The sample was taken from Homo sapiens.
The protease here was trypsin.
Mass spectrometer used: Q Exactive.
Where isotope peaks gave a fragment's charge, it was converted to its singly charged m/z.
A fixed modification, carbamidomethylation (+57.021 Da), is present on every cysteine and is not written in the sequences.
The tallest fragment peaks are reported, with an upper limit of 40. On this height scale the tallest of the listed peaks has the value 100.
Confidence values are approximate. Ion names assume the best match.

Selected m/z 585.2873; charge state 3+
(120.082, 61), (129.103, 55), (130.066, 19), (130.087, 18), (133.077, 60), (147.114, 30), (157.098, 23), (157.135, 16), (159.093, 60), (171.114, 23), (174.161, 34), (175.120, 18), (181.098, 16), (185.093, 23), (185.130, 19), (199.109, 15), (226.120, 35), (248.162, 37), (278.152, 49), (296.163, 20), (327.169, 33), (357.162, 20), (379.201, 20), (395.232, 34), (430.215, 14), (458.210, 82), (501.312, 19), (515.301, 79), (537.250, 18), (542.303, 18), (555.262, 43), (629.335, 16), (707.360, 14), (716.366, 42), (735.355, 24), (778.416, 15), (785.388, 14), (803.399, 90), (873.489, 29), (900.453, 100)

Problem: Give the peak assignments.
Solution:
900.453 y8
803.399 y7
458.210 b4
120.082 imm. F
129.103 y1-H2O
278.152 internal-PPT-H2O
555.262 b5
716.366 y6
248.162 y2
226.120 internal-PQ
395.232 y3
327.169 b3
147.114 y1
735.355 b7-H2O
157.098 internal-PS-CO
185.093 internal-PS
171.114 a2
296.163 internal-PPT
357.162 internal-PQM
130.087 y1-NH3
537.250 b5-H2O
542.303 y4
181.098 b2-H2O
629.335 y5
199.109 b2
785.388 y7-H2O
430.215 a4

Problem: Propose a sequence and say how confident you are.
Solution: TPQMPPTTPSSSFFTK
Confidence: very high

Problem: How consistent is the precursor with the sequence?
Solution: The calculated m/z is 585.2870, so the error is +0.5 ppm.

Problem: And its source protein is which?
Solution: Gamma-interferon-inducible protein 16 (IFI16, Q16666), residues 428 to 443.

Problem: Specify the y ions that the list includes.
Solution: y1, y2, y3, y4, y5, y6, y7 and y8.